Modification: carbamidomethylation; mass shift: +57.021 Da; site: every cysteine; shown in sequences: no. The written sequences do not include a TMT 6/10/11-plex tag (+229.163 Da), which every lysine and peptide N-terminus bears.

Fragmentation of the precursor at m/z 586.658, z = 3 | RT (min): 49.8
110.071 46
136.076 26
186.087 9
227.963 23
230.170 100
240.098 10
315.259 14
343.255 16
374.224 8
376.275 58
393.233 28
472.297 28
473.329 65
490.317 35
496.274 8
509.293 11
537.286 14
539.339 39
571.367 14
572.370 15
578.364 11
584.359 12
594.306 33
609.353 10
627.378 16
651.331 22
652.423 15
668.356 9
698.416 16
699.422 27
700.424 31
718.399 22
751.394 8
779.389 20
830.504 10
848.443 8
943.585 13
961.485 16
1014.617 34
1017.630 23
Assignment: YPLDENVAHNK - secure, 99%
Modified residues: only the fixed ones
Calculated monoisotopic mass: 1756.9514 Da
Measured neutral mass: 1756.952 Da
Stretches of unproven order: P2-D4, E5-N6
Assignments: y1 at 376.275; y2 at 490.317; y3 at 627.378; y4 at 698.416; b1 at 393.233; b4 at 718.399; b6 at 961.485; imm(H) at 110.071; imm(Y) at 136.076; whole tag at 230.170

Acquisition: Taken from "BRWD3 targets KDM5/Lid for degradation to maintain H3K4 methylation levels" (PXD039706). Material from Drosophila melanogaster was analysed. The protease used was trypsin. Data were collected with HCD fragmentation on Orbitrap Fusion.